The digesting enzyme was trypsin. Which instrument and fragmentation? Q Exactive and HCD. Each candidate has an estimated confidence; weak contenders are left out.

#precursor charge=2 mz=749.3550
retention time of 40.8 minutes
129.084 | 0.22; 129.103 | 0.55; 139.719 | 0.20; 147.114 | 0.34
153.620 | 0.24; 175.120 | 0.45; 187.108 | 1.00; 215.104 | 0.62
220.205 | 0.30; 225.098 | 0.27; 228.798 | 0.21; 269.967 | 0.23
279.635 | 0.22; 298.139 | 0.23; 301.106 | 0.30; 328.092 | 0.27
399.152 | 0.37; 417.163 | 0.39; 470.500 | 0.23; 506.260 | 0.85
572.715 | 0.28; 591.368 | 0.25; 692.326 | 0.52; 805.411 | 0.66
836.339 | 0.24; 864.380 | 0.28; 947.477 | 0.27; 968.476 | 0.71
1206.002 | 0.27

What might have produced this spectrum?
DVDSLYIADGHHR, near certain, 99%

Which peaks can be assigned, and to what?
175.120 -> y1, 187.108 -> a2, 215.104 -> b2, 399.152 -> b4-H2O, 417.163 -> b4, 506.260 -> y4, 692.326 -> y6, 805.411 -> y7, 968.476 -> y8